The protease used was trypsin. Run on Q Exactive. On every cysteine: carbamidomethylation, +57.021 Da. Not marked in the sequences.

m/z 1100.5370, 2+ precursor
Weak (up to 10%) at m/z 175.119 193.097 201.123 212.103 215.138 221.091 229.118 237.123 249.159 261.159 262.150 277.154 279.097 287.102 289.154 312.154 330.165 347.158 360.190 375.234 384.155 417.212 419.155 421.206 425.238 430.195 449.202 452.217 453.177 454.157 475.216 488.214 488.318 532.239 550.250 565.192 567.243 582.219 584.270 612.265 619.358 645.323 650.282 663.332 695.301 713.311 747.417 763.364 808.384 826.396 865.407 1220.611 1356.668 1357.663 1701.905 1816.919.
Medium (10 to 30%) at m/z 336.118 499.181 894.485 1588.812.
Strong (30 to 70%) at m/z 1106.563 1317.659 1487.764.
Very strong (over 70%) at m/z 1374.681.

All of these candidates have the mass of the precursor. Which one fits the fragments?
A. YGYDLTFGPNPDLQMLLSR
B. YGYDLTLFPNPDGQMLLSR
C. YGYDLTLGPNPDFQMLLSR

The answer is C. Totals of matched b and y ions: 15 for A, 17 for B and 21 for C.

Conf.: almost certain
Peaks accounted for:
175.119: y1
193.097: a2
201.123: int LS
212.103: int PN
215.138: int LT
221.091: b2
229.118: int DL
262.150: y2
279.097: int YD
312.154: int DLT-H2O
330.165: int DLT
336.118: int GYD
375.234: y3
384.155: b3
449.202: int GYDL
488.214: int PDFQ
488.318: y4
499.181: b4
584.270: a5
612.265: b5
619.358: y5
695.301: b6-H2O
713.311: b6
747.417: y6
808.384: b7-H2O
826.396: b7
865.407: b8-H2O
894.485: y7
1106.563: y9
1220.611: y10
1317.659: y11
1356.668: y12-H2O
1357.663: y12-NH3
1374.681: y12
1487.764: y13
1588.812: y14
1701.905: y15
1816.919: y16